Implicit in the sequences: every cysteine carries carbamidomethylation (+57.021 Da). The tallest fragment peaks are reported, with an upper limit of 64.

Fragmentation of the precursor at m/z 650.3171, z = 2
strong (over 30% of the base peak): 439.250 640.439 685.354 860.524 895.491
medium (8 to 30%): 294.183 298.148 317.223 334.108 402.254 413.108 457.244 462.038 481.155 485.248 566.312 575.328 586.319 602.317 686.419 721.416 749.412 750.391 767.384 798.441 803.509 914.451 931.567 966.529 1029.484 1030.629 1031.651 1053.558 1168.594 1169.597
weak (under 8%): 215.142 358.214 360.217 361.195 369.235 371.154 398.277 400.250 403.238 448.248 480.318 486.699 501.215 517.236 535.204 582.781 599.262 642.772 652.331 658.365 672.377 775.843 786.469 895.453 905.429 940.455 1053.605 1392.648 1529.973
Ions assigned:
y2: 294.18
b3: 334.11
internal DSAP: 371.15
y7-H2O^2: 439.25
y7^2: 448.25
y3: 457.24
internal PLLDY: 602.32
y5: 685.35
y6: 798.44
y7: 895.49
y8: 966.53
y9: 1053.56
y10: 1168.59
y10 M+1: 1169.60
Candidate sequences:
  MDSAPLLDYFK, probability 99%
Modified residues: none | Matched intensity: 39% | Cleavages seen: 8 of 10 | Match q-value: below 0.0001 | Measured neutral mass: 1298.620 Da | Order not fixed by the main ion series: L7-D8, F10-K11

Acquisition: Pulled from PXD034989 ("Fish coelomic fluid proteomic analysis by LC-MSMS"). The digestion used trypsin. Mass spectrometer used: timsTOF Pro.